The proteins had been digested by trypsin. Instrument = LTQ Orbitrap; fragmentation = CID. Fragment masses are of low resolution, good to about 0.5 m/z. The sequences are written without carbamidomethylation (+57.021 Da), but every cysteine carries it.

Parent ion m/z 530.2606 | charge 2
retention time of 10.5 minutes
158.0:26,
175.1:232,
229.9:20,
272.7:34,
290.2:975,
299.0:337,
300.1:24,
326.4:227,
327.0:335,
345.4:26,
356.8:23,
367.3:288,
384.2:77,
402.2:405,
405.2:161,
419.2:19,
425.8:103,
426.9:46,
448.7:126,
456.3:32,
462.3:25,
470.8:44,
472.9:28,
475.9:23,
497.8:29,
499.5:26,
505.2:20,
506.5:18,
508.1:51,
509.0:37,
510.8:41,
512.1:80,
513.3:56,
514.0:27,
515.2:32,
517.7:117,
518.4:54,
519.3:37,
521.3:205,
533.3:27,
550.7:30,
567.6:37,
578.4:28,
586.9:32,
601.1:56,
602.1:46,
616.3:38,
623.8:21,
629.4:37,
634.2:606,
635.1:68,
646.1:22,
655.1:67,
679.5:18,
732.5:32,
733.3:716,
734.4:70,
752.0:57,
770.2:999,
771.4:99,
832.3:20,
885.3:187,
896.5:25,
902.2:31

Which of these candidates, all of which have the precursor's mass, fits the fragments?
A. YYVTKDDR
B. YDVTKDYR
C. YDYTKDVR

A, sequence YYVTKDDR. b and y ions that find a matching peak: 14 for A, 4 for B and 5 for C.

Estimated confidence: 99%
Matched peaks:
mz,ion
158.0,y1-NH3
175.1,y1
290.2,y2
299.0,a2
327.0,b2
367.3,y6 2+
405.2,y3
425.8,b3
448.7,y7 2+
515.2,y4-H2O
521.3,parent-H2O 2+
634.2,y5
635.1,y5 M+1
655.1,b5
733.3,y6
734.4,y6 M+1
770.2,b6
885.3,b7